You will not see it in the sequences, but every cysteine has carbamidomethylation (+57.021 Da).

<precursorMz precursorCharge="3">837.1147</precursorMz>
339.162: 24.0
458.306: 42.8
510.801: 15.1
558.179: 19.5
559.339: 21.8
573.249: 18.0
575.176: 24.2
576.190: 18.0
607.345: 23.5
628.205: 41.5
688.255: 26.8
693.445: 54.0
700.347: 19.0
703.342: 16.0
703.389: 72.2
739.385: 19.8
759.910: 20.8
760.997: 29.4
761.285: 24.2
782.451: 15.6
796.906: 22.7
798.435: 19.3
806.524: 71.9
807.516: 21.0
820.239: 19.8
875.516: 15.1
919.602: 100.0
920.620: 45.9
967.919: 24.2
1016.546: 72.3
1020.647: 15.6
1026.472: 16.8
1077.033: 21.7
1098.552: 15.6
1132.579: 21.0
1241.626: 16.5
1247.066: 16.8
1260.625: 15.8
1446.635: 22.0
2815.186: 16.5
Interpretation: RPNVLLLLTDDQDAELGGMTPLK (confidence 90%)
Molecular formula: C109H185N29O36S
Matched intensity: 43%
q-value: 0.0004
Protein match: N-acetylglucosamine-6-sulfatase (Gns, Q8BFR4)
Taxon: Mus musculus
Ions assigned: y4 = 458.306; b10-H2O++ = 559.339; b6 = 693.445; y7 = 703.389; b7 = 806.524; b8 = 919.602; y10 = 1016.546; b9 = 1020.647; b20++ = 1077.033; y12-H2O = 1241.626

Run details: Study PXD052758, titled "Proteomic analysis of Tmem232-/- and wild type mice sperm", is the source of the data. The sample was taken from Mus musculus. Sperm lysed in 8 M urea with protease inhibitors, sonicated, BCA-quantified, trypsin-digested, TMT-labelled; UPLC coupled to timsTOF Pro; MaxQuant search against UniProt mouse. Sample conditions: material: sperm from caudal epididymis; time: 8 weeks old; multiplexed genotypes: Tmem232 knockout and wild type. Proteolysis: trypsin. MS/MS acquired on timsTOF Pro. Charge deconvolution was applied to those fragments whose charge was readable.